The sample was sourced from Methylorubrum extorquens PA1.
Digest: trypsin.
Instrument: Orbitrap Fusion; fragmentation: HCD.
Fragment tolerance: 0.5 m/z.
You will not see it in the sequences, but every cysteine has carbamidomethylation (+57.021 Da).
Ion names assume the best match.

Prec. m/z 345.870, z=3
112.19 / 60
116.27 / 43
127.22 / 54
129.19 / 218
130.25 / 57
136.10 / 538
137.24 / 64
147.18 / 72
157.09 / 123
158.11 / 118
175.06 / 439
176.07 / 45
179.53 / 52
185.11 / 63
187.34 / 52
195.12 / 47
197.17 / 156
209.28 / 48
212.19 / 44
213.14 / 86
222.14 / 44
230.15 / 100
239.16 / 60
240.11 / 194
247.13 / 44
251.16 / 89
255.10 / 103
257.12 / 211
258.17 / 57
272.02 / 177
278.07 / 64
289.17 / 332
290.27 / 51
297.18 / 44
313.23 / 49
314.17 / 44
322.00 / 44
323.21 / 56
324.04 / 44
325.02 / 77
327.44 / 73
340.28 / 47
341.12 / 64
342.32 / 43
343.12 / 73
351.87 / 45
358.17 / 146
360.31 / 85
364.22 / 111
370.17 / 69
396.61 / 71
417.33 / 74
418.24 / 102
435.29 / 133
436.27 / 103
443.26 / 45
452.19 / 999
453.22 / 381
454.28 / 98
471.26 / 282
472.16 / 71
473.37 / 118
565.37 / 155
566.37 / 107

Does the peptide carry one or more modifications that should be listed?
None.

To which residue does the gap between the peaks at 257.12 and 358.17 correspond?
The distance between the peaks is 101.05, which fits the residue mass of threonine (T), 101.05.

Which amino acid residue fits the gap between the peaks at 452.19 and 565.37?
Gap 113.18: leucine or isoleucine (L/I), residue mass 113.08.

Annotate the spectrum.
y1 = 175.06; y2 = 289.17; y3 = 452.19; y4 = 565.37; b2 = 257.12; b2(2+) = 129.19; b3 = 358.17; b4 = 471.26; y1-H2O = 157.09; b2-H2O = 239.16; b2-NH3 = 240.11; b3-NH3 = 341.12; immonium Y = 136.10; y3 iso1 = 453.22; b4 iso1 = 472.16

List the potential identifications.
KQTLIYNR
How sure: 0.99
Competing matches: none found

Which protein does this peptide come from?
ATP synthase gamma chain (atpG, A9W2R2), residues 269 to 276.

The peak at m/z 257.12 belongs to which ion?
The ion observed at m/z 257.12 is b2. It represents the first 2 residues (KQ), charge 1+.